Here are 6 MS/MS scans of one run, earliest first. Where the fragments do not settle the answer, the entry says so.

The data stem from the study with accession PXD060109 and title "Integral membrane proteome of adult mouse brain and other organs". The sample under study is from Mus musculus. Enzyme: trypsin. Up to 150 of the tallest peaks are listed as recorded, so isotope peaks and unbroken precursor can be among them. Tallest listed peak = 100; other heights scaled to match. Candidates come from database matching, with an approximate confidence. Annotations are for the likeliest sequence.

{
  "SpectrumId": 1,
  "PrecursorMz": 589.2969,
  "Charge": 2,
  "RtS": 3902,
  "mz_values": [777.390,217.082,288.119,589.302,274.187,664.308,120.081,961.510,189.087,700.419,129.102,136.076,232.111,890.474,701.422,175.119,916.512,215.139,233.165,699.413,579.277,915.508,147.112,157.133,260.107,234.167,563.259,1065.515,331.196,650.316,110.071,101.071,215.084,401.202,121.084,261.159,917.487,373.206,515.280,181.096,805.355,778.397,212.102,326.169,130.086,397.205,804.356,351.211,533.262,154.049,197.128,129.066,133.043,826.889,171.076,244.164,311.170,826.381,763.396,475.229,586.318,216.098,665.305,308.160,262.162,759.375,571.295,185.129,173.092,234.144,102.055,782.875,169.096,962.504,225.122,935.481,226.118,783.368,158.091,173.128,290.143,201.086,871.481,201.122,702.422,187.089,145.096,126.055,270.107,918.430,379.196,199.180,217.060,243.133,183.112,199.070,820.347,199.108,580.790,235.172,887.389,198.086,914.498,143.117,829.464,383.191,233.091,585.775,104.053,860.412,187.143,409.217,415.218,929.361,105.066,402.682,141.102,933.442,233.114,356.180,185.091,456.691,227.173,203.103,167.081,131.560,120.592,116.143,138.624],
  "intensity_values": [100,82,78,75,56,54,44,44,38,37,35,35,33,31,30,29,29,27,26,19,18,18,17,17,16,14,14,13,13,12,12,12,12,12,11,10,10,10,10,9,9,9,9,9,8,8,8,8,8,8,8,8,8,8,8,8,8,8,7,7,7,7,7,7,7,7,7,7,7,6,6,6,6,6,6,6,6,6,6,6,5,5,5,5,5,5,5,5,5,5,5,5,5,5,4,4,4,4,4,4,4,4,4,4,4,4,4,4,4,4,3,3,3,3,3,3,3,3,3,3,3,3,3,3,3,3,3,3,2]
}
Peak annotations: no assignments
Top hit: unidentified

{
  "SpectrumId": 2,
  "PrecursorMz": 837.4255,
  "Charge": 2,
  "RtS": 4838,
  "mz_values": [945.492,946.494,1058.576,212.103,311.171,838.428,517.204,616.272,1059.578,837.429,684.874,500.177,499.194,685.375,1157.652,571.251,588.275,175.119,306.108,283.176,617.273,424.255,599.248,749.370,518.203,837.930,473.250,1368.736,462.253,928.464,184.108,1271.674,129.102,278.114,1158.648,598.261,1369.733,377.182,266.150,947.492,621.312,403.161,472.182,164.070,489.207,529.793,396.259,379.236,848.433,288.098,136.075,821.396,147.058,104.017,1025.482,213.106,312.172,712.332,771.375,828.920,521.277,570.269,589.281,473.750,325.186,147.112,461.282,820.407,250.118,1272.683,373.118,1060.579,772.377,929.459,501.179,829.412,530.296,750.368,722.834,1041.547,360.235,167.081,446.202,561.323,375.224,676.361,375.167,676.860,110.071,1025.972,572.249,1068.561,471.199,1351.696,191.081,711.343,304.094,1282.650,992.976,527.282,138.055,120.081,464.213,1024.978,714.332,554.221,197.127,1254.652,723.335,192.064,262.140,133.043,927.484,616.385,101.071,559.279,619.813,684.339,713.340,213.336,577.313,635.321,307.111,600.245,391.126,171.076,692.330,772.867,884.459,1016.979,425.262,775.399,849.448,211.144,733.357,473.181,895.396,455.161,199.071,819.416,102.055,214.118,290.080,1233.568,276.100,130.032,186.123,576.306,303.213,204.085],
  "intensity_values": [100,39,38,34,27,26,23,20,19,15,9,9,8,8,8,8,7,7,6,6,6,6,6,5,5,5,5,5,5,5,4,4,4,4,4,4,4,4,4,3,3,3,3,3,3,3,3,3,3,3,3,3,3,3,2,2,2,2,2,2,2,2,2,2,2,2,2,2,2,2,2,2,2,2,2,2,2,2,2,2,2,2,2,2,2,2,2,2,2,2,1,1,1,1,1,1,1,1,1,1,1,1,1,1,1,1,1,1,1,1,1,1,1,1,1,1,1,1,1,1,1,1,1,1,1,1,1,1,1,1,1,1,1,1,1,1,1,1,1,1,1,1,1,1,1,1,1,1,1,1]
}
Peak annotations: y1 at 175.119, y2 at 303.213, y3 at 360.235, y4 at 461.282, y5 at 621.312, y6 at 749.370, y7 at 848.433, y8 at 945.492, y8++ at 473.250, y9 at 1058.576, y9++ at 529.793, y10 at 1157.652, y12 at 1368.736, y12++ at 684.874, b1 at 192.064, b2 at 306.108, b3 at 403.161, b4 at 517.204, b5 at 616.272, y8-H2O at 927.484, y8-NH3 at 928.464, y9-NH3 at 1041.547, y9-NH3++ at 521.277, y11-NH3 at 1254.652, y12-NH3++ at 676.361, b2-H2O at 288.098, b4-H2O at 499.194, b4-NH3 at 500.177, b5-H2O at 598.261, b5-NH3 at 599.248, b6-H2O at 711.343, b6-NH3 at 712.332, a1 at 164.070, a2 at 278.114, a3 at 375.167, a4 at 489.207, a5 at 588.275, p++ at 837.429, internal-NP-CO at 184.108, internal-GK at 186.123, internal-PV at 197.127, internal-LP at 211.144, internal-NP at 212.103, internal-NV at 214.118, internal-PNV at 311.171, internal-PVQ at 325.186, internal-PNVL at 424.255, Imm-Q at 101.071, Imm-C(cam) at 133.043, Imm-Y at 136.075, internal-NP 13C at 213.106, b2 13C at 307.111, internal-PNV 13C at 312.172, internal-PNVL 13C at 425.262, y8++ 13C at 473.750, b4-NH3 13C at 501.179, b4 13C at 518.203, y9++ 13C at 530.296, a5 13C at 589.281, b5 13C at 617.273, y12-NH3++ 13C at 676.860, y12++ 13C at 685.375, b6-NH3 13C at 713.340, y6 13C at 750.368, p++ 13C at 837.930, y8-NH3 13C at 929.459, y8 13C at 946.494, y8 13C2 at 947.492, y9 13C at 1059.578, y9 13C2 at 1060.579, y10 13C at 1158.648, y12 13C at 1369.733
Top hit: (fo)-YNPNVLPVQC(cam)TGKR [0.65]

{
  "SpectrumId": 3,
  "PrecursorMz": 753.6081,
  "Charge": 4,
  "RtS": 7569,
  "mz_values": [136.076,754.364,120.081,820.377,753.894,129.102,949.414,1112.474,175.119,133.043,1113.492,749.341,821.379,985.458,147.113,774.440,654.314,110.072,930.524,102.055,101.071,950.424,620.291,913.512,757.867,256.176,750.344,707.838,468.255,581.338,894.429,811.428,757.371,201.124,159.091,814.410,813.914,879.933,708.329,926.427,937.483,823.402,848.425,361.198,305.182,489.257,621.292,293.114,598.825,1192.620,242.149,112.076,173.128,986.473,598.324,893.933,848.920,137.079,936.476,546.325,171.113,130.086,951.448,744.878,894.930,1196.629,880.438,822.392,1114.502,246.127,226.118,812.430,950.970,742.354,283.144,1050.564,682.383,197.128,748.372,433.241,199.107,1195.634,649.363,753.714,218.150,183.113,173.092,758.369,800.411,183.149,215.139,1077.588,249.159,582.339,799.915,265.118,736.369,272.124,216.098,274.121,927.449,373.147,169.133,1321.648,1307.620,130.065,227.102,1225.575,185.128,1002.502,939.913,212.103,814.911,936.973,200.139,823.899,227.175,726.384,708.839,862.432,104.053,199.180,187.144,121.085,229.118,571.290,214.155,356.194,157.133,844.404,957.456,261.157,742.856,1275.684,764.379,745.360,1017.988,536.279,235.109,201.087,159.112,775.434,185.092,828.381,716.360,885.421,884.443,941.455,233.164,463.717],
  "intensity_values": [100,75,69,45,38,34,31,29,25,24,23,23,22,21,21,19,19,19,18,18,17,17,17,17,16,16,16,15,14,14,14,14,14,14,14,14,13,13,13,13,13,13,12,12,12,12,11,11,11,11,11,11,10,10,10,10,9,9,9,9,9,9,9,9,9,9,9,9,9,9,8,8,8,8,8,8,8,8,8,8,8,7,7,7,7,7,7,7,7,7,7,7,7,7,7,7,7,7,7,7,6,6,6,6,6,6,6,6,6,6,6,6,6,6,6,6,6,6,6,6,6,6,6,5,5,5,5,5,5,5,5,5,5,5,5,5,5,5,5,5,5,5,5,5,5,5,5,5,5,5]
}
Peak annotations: y1 at 175.119, y2 at 361.198, y3 at 489.257, y4 at 620.291, y5 at 749.341, y6 at 820.377, y7 at 949.414, y8 at 1112.474, y9 at 1225.575, b2 at 256.176, b4 at 468.255, b5 at 581.338, b6 at 682.383, b7 at 811.428, b8 at 985.458, b12++ at 707.838, b13++ at 757.371, b14++ at 813.914, b15++ at 893.933, b2-NH3++ at 120.081, b4-NH3++ at 226.118, b13-H2O++ at 748.372, b15-NH3++ at 885.421, b16-H2O++ at 941.455, internal-VP-CO at 169.133, internal-EA-CO at 173.092, internal-IT-CO at 187.144, internal-VP at 197.128, internal-EA at 201.087, internal-DI-CO at 201.124, internal-IT at 215.139, internal-DI at 229.118, internal-LC(cam)-CO at 246.127, internal-YE-CO at 265.118, internal-GDV at 272.124, internal-LC(cam) at 274.121, internal-YE at 293.114, Imm-Q at 101.071, Imm-E at 102.055, Imm-M at 104.053, Imm-C(cam) at 133.043, Imm-Y at 136.076, Imm-W at 159.091, Imm-Y 13C at 137.079, b5 13C at 582.339, y4 13C at 621.292, y5 13C at 750.344, b13++ 13C at 757.867, b13++ 13C2 at 758.369, b7 13C at 812.430, b14++ 13C at 814.410, b14++ 13C2 at 814.911, y6 13C at 821.379, b15++ 13C at 894.429, b15++ 13C2 at 894.930, y7 13C at 950.424
Top hit: RVPDITEC(pam)KEGDVLC(cam)IYEAEMQWR [0.75]

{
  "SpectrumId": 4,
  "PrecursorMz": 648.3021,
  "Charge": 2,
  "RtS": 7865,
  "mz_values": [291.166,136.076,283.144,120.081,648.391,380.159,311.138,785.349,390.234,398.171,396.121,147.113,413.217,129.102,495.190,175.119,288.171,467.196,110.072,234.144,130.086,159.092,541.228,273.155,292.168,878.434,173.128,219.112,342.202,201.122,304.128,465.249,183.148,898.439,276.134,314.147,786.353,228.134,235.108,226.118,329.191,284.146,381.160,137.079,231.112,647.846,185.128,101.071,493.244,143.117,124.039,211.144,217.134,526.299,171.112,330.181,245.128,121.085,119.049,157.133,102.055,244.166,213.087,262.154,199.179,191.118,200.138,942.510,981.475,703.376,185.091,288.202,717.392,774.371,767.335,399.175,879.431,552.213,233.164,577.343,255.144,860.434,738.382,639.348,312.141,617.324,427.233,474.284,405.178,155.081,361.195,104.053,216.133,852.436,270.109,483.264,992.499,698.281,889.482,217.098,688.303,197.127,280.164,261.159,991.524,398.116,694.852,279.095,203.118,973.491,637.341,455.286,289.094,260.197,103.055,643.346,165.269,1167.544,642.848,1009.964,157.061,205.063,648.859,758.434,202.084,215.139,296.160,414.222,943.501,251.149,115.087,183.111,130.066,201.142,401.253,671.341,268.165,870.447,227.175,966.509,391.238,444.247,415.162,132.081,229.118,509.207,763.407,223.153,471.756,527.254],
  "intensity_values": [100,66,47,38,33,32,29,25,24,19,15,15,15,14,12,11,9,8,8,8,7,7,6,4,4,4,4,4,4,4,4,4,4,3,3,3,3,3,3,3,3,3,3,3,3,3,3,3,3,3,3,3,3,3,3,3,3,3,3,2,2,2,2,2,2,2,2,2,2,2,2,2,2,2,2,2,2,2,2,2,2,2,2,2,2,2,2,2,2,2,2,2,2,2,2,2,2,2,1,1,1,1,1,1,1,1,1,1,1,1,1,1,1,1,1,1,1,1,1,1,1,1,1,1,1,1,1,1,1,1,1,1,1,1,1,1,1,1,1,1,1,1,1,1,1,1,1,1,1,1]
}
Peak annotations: y1 at 147.113, y2 at 234.144, y3 at 291.166, y4 at 390.234, y5 at 541.228, y6 at 688.303, y7 at 785.349, y8 at 898.439, b2 at 311.138, b3 at 398.171, y1-H2O at 129.102, y1-NH3 at 130.086, y2-H2O at 216.133, y3-H2O at 273.155, y7-H2O at 767.335, b3-H2O at 380.159, a2 at 283.144, internal-SL-CO at 173.128, internal-SL-H2O at 183.111, internal-LP-CO at 183.148, internal-SL at 201.122, internal-LP at 211.144, internal-FS-H2O at 217.098, internal-PF-CO at 217.134, internal-FS at 235.108, internal-PF at 245.128, internal-PFC(triox) at 396.121, internal-PFC(triox)V at 495.190, internal-LPFC(triox) at 509.207, internal-PFC(triox)VG at 552.213, Imm-F at 120.081, Imm-Y at 136.076, Imm-F 13C at 121.085, Imm-Y 13C at 137.079, a2 13C at 284.146, y3 13C at 292.168, b2 13C at 312.141, b3-H2O 13C at 381.160, y4 13C at 391.238, b3 13C at 399.175, y7 13C at 786.353
Top hit: YFSLPFC(triox)VGSK [0.90]
PTMs: trioxidation on C7
Calculated monoisotopic mass: 1294.5904 Da
From protein: Transmembrane 9 superfamily member 3 (Tm9sf3, Q9ET30)
Protein's organism: Mus musculus

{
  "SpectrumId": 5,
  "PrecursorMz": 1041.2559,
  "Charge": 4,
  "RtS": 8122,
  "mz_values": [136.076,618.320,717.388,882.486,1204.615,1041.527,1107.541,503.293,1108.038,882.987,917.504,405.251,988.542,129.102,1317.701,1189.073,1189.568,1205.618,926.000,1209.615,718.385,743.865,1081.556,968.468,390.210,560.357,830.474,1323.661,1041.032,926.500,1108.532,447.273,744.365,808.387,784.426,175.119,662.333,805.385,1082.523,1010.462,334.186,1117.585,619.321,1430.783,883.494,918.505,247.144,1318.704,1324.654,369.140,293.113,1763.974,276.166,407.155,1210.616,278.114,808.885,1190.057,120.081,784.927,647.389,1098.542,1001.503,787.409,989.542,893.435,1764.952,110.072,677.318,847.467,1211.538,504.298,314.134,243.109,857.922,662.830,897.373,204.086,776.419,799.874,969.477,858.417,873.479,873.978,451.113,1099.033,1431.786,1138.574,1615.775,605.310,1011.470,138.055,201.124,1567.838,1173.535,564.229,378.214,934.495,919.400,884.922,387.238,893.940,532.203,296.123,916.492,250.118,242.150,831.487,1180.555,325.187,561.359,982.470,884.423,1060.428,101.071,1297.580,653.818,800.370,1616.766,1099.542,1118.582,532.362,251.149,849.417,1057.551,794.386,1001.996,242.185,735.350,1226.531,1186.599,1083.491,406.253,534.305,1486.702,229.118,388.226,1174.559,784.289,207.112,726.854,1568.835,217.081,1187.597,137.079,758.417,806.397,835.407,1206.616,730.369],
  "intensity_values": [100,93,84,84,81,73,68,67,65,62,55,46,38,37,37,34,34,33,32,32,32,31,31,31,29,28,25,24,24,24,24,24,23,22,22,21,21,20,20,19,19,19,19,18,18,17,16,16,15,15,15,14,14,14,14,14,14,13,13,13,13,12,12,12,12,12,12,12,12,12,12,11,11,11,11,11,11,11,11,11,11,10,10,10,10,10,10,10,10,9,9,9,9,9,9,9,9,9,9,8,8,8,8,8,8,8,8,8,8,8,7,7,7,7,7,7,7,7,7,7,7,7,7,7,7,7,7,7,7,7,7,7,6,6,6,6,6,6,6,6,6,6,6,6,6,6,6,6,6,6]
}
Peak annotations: y1 at 175.119, y2 at 276.166, y3 at 390.210, y4 at 503.293, y5 at 618.320, y6 at 717.388, y7 at 830.474, y8 at 917.504, y9 at 988.542, y10 at 1117.585, y11 at 1204.615, y12 at 1317.701, y13 at 1430.783, y14 at 1567.838, y14++ at 784.426, y16 at 1763.974, y16++ at 882.486, y17++ at 926.000, y18++ at 1001.503, y20++ at 1107.541, y21++ at 1189.073, b2 at 242.185, b3 at 405.251, b8 at 968.468, b9 at 1081.556, b10 at 1209.615, b10++ at 605.310, b11 at 1323.661, b11++ at 662.333, b12++ at 743.865, b13 at 1615.775, b13++ at 808.387, b14++ at 857.922, b15++ at 893.435, y11-H2O at 1186.599, y16-H2O++ at 873.479, y20-H2O++ at 1098.542, y21-NH3++ at 1180.555, b3-H2O at 387.238, b3-NH3 at 388.226, b11-NH3++ at 653.818, b12-NH3++ at 735.350, b13-NH3++ at 799.874, internal-IS at 201.124, internal-SE at 217.081, internal-EV at 229.118, internal-LQ at 242.150, internal-QN at 243.109, internal-NY-CO at 250.118, internal-HL at 251.149, internal-NY at 278.114, internal-YE at 293.113, internal-PSE-H2O at 296.123, internal-PSE at 314.134, internal-PVH at 334.186, internal-NYE at 407.155, internal-PVHL at 447.273, internal-PDC(triox)S at 451.113, internal-PVHLI at 560.357, internal-PSESY at 564.229, internal-PVHLIS at 647.389, internal-PSESYL at 677.318, Imm-Q at 101.071, Imm-H at 110.072, Imm-Y at 136.076, Imm-Y 13C at 137.079, b3 13C at 406.253, y4 13C at 504.298, internal-PVHLI 13C at 561.359, y5 13C at 619.321, b11++ 13C at 662.830, b12++ 13C at 744.365, y14++ 13C at 784.927, b13-NH3++ 13C at 800.370, b13++ 13C at 808.885, b14++ 13C at 858.417, y16-H2O++ 13C at 873.978, y16++ 13C at 882.987, y16++ 13C2 at 883.494, b15++ 13C at 893.940, y8 13C at 918.505, y17++ 13C at 926.500, b8 13C at 969.477, y9 13C at 989.542, y18++ 13C at 1001.996, y20++ 13C at 1108.038, y20++ 13C2 at 1108.532, y10 13C at 1118.582, y11-H2O 13C at 1187.597, y21++ 13C at 1189.568, y11 13C at 1205.618, y11 13C2 at 1206.616, b10 13C at 1210.616, y12 13C at 1318.704, b11 13C at 1324.654, y13 13C at 1431.786, y14 13C at 1568.835, b13 13C at 1616.766
Top hit: KLYPSESYLQNYEVAYPDC(triox)SPVHLISEASLVDLNTR [0.90]
PTMs: trioxidation on C19
Calculated monoisotopic mass: 4160.9889 Da
From protein: Mitochondrial amidoxime reducing component 2 (Mtarc2, Q922Q1)
Protein's organism: Mus musculus

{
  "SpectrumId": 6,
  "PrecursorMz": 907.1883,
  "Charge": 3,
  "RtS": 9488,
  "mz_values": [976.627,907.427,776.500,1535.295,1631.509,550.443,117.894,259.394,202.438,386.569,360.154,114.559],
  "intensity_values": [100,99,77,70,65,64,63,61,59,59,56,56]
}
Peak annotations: y6 at 776.500, y8 at 976.627, b3 at 360.154
Top hit: MDLVSALSLETWVLLAISLVLLYR at M+1 [0.30]